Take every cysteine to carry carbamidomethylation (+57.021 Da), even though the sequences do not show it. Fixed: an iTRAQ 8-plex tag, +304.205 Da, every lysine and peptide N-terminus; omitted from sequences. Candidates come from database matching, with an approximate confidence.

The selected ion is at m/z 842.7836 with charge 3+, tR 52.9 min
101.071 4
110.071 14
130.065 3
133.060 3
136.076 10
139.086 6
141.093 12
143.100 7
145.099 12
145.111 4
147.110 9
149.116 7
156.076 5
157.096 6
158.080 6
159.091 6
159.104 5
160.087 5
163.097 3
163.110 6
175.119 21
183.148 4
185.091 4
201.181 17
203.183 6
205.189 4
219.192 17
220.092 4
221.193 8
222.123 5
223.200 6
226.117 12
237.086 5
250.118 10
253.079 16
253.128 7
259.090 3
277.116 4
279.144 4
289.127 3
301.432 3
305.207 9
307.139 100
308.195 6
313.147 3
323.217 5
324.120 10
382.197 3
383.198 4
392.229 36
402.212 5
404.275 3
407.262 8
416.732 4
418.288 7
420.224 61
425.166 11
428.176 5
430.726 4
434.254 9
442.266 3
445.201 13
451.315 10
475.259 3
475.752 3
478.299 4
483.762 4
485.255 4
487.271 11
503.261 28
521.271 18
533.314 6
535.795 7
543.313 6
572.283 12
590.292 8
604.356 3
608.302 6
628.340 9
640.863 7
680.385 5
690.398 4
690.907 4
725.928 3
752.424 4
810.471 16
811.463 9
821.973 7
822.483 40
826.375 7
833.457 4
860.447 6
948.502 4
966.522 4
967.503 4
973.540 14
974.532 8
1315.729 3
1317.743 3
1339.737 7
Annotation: 133.060 y1 +N | 220.092 y2 +S | 445.201 y4 +PQ | 442.266 b1 +H | 543.313 b2 +T | 860.447 b5 +PGY | 430.726 b5^2 | 973.540 b6 +L | 487.271 b6^2 | 535.795 b7^2 +P | 640.863 b9^2 +PI | 690.398 b10^2 +V | 725.928 b11^2 +A | 428.176 y4-17 | 101.071 imm(Q) | 110.071 imm(H) | 136.076 imm(Y) | 305.207 cleaved tag
Ranking: {"HTPGYLPPIVAVQFEQPQSN": 0.90}
Elemental formula: C109[13C]7H176N29[15N]O33
Calculated mass: 2525.3221 Da
Neutral mass: 2525.329 Da
Termini: one end was not made by the enzyme
Order not fixed by the main ion series: P3-Y5, P8-I9, V12-Q16, P17-Q18

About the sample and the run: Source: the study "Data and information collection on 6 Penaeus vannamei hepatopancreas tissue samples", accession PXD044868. Sample species: Penaeus vannamei. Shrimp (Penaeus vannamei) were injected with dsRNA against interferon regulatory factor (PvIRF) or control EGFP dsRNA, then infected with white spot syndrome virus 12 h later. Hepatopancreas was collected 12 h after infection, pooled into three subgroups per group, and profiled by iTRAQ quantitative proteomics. Recorded for this sample: material: hepatopancreas; treatment: white spot syndrome virus infection; time: 12 h post infection. The digesting enzyme was trypsin. Spectrometer: Q Exactive HF.